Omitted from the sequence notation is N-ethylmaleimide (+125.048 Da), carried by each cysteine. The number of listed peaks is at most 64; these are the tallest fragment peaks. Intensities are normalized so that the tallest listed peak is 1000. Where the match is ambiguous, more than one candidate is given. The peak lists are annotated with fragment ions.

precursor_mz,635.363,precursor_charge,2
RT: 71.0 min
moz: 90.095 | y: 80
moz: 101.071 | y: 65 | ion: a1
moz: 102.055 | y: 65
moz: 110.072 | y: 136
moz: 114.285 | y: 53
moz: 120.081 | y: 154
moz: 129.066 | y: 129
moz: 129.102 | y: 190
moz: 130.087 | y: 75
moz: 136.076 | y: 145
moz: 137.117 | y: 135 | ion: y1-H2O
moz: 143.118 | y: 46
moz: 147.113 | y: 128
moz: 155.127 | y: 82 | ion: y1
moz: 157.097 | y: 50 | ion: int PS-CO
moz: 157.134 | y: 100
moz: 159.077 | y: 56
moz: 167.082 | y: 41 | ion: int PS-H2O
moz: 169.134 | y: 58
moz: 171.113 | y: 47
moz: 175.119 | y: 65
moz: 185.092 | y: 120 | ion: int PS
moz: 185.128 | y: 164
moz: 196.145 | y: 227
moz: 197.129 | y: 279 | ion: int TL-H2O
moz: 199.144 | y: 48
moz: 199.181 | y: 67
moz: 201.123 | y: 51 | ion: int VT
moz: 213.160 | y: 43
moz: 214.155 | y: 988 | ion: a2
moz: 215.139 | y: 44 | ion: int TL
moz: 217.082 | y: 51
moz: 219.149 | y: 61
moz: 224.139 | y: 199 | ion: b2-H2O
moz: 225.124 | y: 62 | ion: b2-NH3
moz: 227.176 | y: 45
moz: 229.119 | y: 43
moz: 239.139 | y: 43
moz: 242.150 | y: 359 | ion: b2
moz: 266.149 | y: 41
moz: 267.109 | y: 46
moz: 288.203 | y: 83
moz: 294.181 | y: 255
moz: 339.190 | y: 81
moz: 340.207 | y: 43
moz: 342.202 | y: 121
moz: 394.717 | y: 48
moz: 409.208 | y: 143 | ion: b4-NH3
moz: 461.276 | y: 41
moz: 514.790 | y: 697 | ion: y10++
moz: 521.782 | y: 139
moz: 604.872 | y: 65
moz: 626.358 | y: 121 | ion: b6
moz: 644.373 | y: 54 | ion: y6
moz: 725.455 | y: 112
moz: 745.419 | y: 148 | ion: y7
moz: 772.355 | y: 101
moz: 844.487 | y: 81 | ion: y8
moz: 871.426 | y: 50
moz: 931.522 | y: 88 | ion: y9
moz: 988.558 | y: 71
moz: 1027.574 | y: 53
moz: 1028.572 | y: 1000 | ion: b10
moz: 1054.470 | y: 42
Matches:
#1 QIPSVTSTLTSK[Label:13C(6)15N(2)] (99%)
PTMs: a heavy SILAC label on K12 | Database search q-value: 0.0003

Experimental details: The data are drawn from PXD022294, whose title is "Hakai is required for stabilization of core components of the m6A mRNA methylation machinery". The sample was prepared from Drosophila melanogaster. Experimental condition: strain: S2R+; material: cells; silac mix: Hakai knockdown (heavy) vs lacZ control knockdown (light), forward. Digestion was done with trypsin. The spectra come from Q Exactive Plus, and fragmentation was by HCD.